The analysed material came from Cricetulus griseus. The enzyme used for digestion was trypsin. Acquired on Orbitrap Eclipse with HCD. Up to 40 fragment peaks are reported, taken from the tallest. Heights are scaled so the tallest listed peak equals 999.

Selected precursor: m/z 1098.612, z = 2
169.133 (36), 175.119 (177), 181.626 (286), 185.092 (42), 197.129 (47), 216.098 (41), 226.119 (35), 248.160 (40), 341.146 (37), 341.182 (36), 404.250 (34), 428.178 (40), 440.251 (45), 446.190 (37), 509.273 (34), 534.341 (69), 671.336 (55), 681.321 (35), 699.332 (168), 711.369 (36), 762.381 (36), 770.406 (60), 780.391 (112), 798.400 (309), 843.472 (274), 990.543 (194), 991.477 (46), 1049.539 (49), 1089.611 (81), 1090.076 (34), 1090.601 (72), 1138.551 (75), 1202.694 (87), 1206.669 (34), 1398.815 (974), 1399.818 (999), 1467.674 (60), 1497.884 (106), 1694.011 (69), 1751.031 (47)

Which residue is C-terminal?
R, that is, arginine.

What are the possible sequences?
SPSSSGPVVPVLVFPPDLVFR - confident, 99%

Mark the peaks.
1399.82: y12 iso1 | 1398.82: y12 | 798.40: b9 | 843.47: y7 | 990.54: y8 | 175.12: y1 | 699.33: b8 | 780.39: b9-H2O | 1497.88: y13 | 1202.69: y10 | 1089.61: y9 | 534.34: y4 | 1694.01: y15 | 770.41: a9 | 671.34: a8 | 197.13: internal PV | 1751.03: y16 | 185.09: b2 | 428.18: b5-H2O | 341.15: b4-H2O | 446.19: b5 | 341.18: internal SGPV | 169.13: internal PV-CO | 681.32: b8-H2O | 1206.67: b13